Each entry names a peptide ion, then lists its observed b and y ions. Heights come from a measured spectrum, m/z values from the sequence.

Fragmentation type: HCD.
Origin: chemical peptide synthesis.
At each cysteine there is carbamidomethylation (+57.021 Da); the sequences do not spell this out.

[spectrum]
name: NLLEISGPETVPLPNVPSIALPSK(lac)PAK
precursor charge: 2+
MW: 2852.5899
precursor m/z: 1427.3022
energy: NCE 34
147.113;4.7 y1+, 218.150;3.5 y2+, 228.134;25.6 b2+, 315.203;38.5 y3+, 341.218;39.3 b3+,
470.261;46.9 b4+, 515.319;9.4 y4+, 583.345;12.4 b5+, 602.351;3.3 y5+, 670.377;6.2 b6+,
699.404;100.0 y6+, 727.398;3.0 b7+, 745.932;3.2 y14++, 812.488;19.3 y7+, 883.525;17.1 y8+,
996.609;2.5 y9+, 1054.542;3.6 b10+, 1083.641;2.7 y10+, 1153.610;2.8 b11+, 1180.694;62.8 y11+,
1279.762;4.1 y12+, 1393.805;1.9 y13+, 1490.858;41.6 y14+, 1603.942;2.3 y15+, 1700.995;45.8 y16+,
1800.063;3.8 y17+

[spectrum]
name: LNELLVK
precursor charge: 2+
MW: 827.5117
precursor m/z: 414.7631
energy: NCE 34
147.113;52.6 y1+, 228.134;19.0 b2+, 246.181;55.0 y2+, 357.177;100.0 b3+, 359.265;35.5 y3+,
470.261;33.3 b4+, 472.349;21.6 y4+, 601.392;23.3 y5+, 715.435;50.5 y6+

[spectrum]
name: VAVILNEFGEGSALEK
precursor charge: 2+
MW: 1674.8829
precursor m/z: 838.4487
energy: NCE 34
147.113;17.8 y1+, 171.113;79.7 b2+, 270.181;100.0 b3+, 276.155;10.4 y2+, 383.265;25.4 b4+,
389.239;15.3 y3+, 460.277;14.3 y4+, 496.349;3.9 b5+, 547.309;11.1 y5+, 604.330;34.1 y6+,
733.373;12.3 y7+, 790.394;48.9 y8+, 937.463;53.5 y9+, 1066.505;30.2 y10+, 1180.548;64.7 y11+,
1293.632;59.6 y12+, 1406.716;20.7 y13+

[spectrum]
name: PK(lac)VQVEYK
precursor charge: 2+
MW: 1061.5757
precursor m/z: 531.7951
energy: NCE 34
147.113;61.6 y1+, 263.155;4.4 b4++, 298.176;91.1 b2+, 310.176;100.0 y2+, 312.689;1.4 b5++,
397.245;52.3 b3+, 439.219;19.6 y3+, 483.269;2.8 y7++, 525.303;55.9 b4+, 538.287;19.7 y4+,
624.372;36.0 b5+, 666.346;21.3 y5+, 753.414;32.3 b6+, 765.414;68.8 y6+, 916.477;3.1 b7+,
965.530;51.8 y7+

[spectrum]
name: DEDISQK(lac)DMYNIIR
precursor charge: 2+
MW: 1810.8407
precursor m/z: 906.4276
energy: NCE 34
175.119;51.2 y1+, 245.077;44.5 b2+, 288.203;17.0 y2+, 360.104;100.0 b3+, 401.287;7.8 y3+,
473.188;10.2 b4+, 515.330;16.8 y4+, 678.393;18.9 y5+, 809.434;33.4 y6+, 924.461;49.8 y7+,
1124.577;46.3 y8+, 1252.635;25.5 y9+, 1339.667;93.7 y10+, 1567.778;6.9 y12+

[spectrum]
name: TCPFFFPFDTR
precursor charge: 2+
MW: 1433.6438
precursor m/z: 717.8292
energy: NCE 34
175.119;34.2 y1+, 262.086;24.0 b2+, 276.167;65.4 y2+, 635.315;53.2 y5+, 782.383;32.5 y6+,
929.452;50.8 y7+, 1076.520;9.8 y8+, 1173.573;100.0 y9+

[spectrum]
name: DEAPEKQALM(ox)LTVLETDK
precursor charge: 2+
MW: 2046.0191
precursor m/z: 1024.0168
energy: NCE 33
147.113;51.0 y1+, 245.077;58.1 b2+, 262.140;40.5 y2+, 316.114;38.4 b3+, 363.187;77.2 y3+,
413.167;18.1 b4+, 492.230;100.0 y4+, 605.314;88.9 y5+

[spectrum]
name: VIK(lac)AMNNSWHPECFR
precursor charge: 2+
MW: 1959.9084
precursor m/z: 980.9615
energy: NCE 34
175.119;82.7 y1+, 213.160;22.8 b2+, 322.187;15.8 y2+, 413.276;100.0 b3+, 484.313;33.1 b4+,
615.353;15.2 b5+, 729.396;11.6 b6+, 874.885;43.1 y13++, 1253.609;34.2 b10+

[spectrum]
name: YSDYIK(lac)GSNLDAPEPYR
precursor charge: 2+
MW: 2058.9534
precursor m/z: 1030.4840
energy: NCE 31
175.119;22.2 y1+, 251.103;16.0 b2+, 338.182;0.8 y2+, 366.130;55.6 b3+, 435.235;50.3 y3+,
529.193;17.7 b4+, 537.764;4.1 y9++, 564.278;2.1 y4+, 609.791;2.8 y11++, 642.277;20.5 b5+,
661.330;69.5 y5+, 664.804;3.2 b11++, 700.322;10.5 b12++, 709.849;1.6 y12++, 732.367;59.3 y6+,
766.391;7.4 y13++, 842.393;5.3 b6+, 847.394;24.6 y7+, 899.415;2.2 b7+, 905.436;1.1 y15++,
960.479;8.5 y8+, 1074.521;13.8 y9+, 1161.553;9.9 y10+, 1218.575;100.0 y11+, 1399.638;1.1 b12+,
1418.691;81.1 y12+, 1531.775;15.9 y13+

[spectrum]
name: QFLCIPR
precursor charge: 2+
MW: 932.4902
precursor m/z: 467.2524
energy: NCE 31
175.119;31.1 y1+, 272.172;84.2 y2+, 276.134;9.5 b2+, 329.689;8.4 y5++, 385.256;40.0 y3+,
389.218;9.7 b3+, 403.223;2.5 y6++, 545.286;100.0 y4+, 549.249;0.6 b4+, 658.370;87.0 y5+,
662.333;0.3 b5+, 759.386;0.4 b6+, 805.439;13.7 y6+

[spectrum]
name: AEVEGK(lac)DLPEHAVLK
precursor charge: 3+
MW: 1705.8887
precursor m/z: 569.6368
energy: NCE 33
147.113;18.8 y1+, 201.087;99.4 b2+, 260.197;20.0 y2+, 300.155;11.5 b3+, 359.265;7.1 y3+,
397.232;18.2 y7++, 429.198;2.8 b4+, 430.302;10.9 y4+, 453.774;5.0 y8++, 486.219;1.9 b5+,
511.287;4.0 y9++, 567.361;15.1 y5+, 611.346;6.8 y10++, 639.856;26.6 y11++, 696.404;5.7 y6+,
704.378;13.9 y12++, 753.912;14.5 y13++, 793.457;100.0 y7+, 801.362;1.7 b7+, 818.433;1.1 y14++,
906.541;24.0 y8+, 1021.568;39.2 y9+, 1221.684;2.4 y10+, 1278.705;13.4 y11+, 1407.748;1.3 y12+

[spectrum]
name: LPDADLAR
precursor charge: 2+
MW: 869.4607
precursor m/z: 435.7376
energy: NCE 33
175.119;21.2 y1+, 211.144;4.0 b2+, 246.156;3.5 y2+, 326.171;1.7 b3+, 359.240;28.8 y3+,
379.196;54.1 y7++, 474.267;14.4 y4+, 512.235;1.5 b5+, 545.304;59.1 y5+, 660.331;100.0 y6+,
757.384;32.9 y7+

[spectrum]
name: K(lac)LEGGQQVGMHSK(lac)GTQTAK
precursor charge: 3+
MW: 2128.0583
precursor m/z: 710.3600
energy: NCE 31
147.113;29.4 y1+, 218.150;30.4 y2+, 279.150;0.7 b5++, 314.207;89.7 b2+, 319.198;18.6 y3+,
343.179;0.7 b6++, 403.224;0.6 y7++, 407.209;0.4 b7++, 443.250;59.2 b3+, 447.256;12.1 y4+,
500.271;4.5 b4+, 515.270;21.8 y9++, 548.304;10.0 y5+, 557.293;3.4 b5+, 605.325;28.7 y6+,
609.301;22.0 y11++, 658.835;15.5 y12++, 685.352;4.3 b6+, 722.864;12.2 y13++, 762.877;4.3 b13++,
786.894;8.6 y14++, 791.388;2.6 b14++, 805.441;8.6 y7+, 813.410;2.3 b7+, 815.404;28.1 y15++,
843.915;90.3 y16++, 892.473;45.6 y8+, 905.941;1.3 b16++, 908.436;100.0 y17++, 912.479;0.6 b8+,
956.465;3.4 b17++, 964.978;36.8 y18++, 1029.532;29.8 y9+, 1160.573;1.2 y10+, 1217.594;52.4 y11+,
1316.663;13.1 y12+, 1444.721;2.0 y13+, 1686.823;1.4 y16+

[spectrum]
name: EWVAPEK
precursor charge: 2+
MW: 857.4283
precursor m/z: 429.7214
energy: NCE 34
147.113;21.9 y1+, 272.160;0.7 y5++, 276.155;14.6 y2+, 316.129;3.1 b2+, 373.208;100.0 y3+,
415.198;0.4 b3+, 444.245;52.1 y4+, 543.314;21.2 y5+, 729.393;1.5 y6+